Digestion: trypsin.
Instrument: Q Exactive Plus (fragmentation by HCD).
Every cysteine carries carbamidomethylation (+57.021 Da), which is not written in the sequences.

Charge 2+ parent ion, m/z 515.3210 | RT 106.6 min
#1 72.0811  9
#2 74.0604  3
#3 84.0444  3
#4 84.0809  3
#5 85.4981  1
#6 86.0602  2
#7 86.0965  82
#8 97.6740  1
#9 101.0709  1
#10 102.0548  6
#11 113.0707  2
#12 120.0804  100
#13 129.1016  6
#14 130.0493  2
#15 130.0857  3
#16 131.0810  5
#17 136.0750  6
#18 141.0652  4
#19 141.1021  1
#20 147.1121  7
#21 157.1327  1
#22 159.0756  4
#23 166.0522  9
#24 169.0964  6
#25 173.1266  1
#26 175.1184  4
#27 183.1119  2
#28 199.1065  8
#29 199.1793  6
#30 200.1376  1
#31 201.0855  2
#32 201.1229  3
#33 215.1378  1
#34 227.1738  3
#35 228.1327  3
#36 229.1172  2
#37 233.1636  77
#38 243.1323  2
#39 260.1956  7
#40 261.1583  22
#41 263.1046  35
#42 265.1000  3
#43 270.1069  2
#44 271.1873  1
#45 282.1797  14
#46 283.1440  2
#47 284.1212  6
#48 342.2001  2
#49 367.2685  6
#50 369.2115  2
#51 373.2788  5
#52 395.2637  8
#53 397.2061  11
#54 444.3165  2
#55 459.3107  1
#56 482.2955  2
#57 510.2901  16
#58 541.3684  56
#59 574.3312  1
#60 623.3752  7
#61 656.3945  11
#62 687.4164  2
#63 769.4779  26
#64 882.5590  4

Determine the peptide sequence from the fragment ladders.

The neutral mass calculated from the precursor m/z 515.3210 and charge 2+ is 1028.627 Da.

From a start of water plus a proton (19.018), the y ions read from the C-terminal end:
y1 147.1121: +128.0943 = K
y2 260.1956: +113.0835 = L/I
y3 373.2788: +113.0832 = L/I
y4 444.3165: +71.0377 = A
y5 541.3684: +97.0519 = P
y6 656.3945: +115.0261 = D
y7 769.4779: +113.0834 = L/I
y8 882.5590: +113.0811 = L/I
Delta mass, final y ion to intact peptide (MH+): 147.08 = F

Peptide matched to the spectrum: FLLDPALIK, computed mass 1028.627 Da. The mass differences alone cannot distinguish L from I.

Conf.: 99%
Peak annotations: 84.08 = imm. K-NH3; 86.10 = imm. L/I; 120.08 = imm. F; 129.10 = y1-H2O; 130.09 = y1-NH3; 141.10 = internal PA-CO; 147.11 = y1; 169.10 = internal PA; 199.18 = internal LL-CO; 201.12 = internal LD-CO; 227.17 = internal LL; 229.12 = internal LD; 233.16 = a2; 260.20 = y2; 261.16 = b2; 271.19 = y5++; 282.18 = internal PAL; 284.12 = internal DPA; 342.20 = internal LLD; 373.28 = y3; 395.26 = internal PALI; 397.21 = internal LDPA; 444.32 = y4; 541.37 = y5; 656.39 = y6; 769.48 = y7; 882.56 = y8